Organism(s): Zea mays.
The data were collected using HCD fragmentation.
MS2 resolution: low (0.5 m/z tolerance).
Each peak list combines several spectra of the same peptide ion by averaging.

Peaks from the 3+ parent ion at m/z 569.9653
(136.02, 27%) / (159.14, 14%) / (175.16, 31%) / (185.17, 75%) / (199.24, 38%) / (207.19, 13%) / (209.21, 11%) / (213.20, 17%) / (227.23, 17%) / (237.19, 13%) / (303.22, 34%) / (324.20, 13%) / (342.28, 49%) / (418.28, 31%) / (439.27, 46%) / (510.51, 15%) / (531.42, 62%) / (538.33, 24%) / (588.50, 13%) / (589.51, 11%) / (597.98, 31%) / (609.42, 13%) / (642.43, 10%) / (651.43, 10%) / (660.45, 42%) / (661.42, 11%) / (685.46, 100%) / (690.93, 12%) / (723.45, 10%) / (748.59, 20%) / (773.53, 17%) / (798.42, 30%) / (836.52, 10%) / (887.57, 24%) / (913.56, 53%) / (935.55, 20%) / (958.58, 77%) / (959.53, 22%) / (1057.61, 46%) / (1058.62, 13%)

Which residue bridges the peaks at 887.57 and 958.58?
The gap amounts to 71.01; the matching residue is alanine (A) at residue mass 71.04.

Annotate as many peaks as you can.
y(1) = 175.16, y(3) = 418.28, y(4) = 531.42, y(5) = 660.45, y(6) = 773.53, y(7) = 887.57, y(8) = 958.58, y(9) = 1057.61, y(10)^2 = 597.98, y(11)^2 = 690.93, y(12)^2 = 748.59, b(2) = 213.20, b(5) = 651.43, b(8) = 935.55, y(5)-H2O = 642.43, a(2) = 185.17, imm. W = 159.14, y(5) iso1 = 661.42, y(8) iso1 = 959.53, y(9) iso1 = 1058.62

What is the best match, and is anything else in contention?
LVDWHVANLEIQDR, secure, 99%

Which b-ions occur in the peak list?
b2, b5 and b8.

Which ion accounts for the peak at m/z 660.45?
The identity of the m/z 660.45 peak is y(5): the last 5 residues (EIQDR), charge 1+.

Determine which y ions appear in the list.
y1, y3, y4, y5, y6, y7, y8, y9, y10, y11 and y12.